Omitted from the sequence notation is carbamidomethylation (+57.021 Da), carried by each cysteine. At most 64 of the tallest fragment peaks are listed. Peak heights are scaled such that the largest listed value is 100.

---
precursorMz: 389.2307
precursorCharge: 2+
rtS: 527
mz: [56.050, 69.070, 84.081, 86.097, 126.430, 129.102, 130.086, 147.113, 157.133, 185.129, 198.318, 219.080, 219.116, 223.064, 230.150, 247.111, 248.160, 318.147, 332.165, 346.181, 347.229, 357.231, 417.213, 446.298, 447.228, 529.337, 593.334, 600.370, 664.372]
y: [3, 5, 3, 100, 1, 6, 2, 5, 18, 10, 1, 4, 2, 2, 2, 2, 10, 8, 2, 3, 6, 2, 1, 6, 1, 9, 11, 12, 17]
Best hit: IAM(+15.99)VVTK
Posterior probability: 0.99
Matched intensity: 95%; Bonds covered: 6 of 6; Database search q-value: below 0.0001; Organism: Sordaria macrospora; Observed mass: 776.447 Da; Residues the ladder does not order: none
Peak identities: 84.081 immonium K-NH3; 86.097 immonium L/I; 129.102 y(1)-H2O; 130.086 y(1)-NH3; 147.113 y(1); 157.133 a(2); 185.129 b(2); 219.080 AM(+15.99) internal; 219.116 M(+15.99)V-CO internal; 230.150 y(2)-H2O; 247.111 M(+15.99)V internal; 248.160 y(2); 318.147 AM(+15.99)V internal; 332.165 b(3); 346.181 M(+15.99)VV internal; 347.229 y(3); 357.231 prec-CH4SO^2; 446.298 y(4); 447.228 M(+15.99)VVT internal; 529.337 y(5)-CH4SO; 593.334 y(5); 600.370 y(6)-CH4SO; 664.372 y(6)

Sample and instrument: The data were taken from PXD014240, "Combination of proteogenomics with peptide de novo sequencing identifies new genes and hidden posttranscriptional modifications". Material from Sordaria macrospora was analysed. Experimental condition: strain: R19027 (wild type); genotype: wild type; genome: PRJNA391581; material: mycelium; time: 7 days; medium: BMM liquid medium; method: trypsin digestion, pH 8. The sample was digested using trypsin.